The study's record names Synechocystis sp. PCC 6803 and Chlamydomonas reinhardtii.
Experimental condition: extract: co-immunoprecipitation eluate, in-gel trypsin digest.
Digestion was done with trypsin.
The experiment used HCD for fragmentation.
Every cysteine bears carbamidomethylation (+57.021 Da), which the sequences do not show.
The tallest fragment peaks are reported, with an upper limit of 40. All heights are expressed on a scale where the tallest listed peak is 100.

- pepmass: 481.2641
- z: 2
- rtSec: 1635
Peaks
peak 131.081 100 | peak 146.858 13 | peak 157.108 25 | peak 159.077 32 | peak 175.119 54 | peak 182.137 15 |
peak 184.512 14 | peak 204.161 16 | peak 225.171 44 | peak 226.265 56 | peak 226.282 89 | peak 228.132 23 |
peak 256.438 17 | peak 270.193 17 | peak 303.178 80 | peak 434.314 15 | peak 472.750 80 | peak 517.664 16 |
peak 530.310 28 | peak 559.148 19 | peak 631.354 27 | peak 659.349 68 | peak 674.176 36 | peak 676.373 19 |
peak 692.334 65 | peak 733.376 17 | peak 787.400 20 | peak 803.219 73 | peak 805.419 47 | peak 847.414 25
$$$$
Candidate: RLPYEQR 99%
Mods: none | Mass error: -0.5 ppm | Intensity explained: 44% | Backbone bonds with an ion: 5 of 6 | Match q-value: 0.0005 | Organism: Chlamydomonas reinhardtii | Precursor neutral mass: 960.514 Da | Residues the ladder does not order: P3-Y4
Marked peaks: 157.108 y1-H2O, 175.119 y1, 270.193 b2, 303.178 y2, 472.750 p-NH3^2, 530.310 b4, 631.354 a5, 659.349 b5, 692.334 y5, 787.400 b6, 805.419 y6